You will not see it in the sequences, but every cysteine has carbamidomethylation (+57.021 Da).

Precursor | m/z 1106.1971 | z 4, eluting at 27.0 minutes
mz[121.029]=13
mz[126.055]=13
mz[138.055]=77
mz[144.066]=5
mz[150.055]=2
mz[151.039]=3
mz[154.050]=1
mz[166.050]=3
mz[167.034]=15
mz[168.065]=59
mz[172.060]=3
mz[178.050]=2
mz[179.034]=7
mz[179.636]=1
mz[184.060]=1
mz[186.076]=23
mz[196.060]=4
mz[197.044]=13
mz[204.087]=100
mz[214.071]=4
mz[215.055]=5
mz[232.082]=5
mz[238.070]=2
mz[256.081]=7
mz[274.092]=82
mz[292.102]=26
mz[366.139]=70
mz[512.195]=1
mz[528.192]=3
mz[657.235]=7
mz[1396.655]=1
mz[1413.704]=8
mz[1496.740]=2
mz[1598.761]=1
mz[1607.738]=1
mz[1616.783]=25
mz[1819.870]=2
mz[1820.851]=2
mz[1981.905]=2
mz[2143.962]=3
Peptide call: none found

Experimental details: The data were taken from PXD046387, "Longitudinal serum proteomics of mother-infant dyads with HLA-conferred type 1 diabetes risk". Organism(s): Homo sapiens. Sample conditions: material: serum; clinical group: HLA-conferred type 1 diabetes risk. Peptides were generated by digestion with trypsin. The measurements used Q Exactive HF as the mass spectrometer and HCD for fragmentation.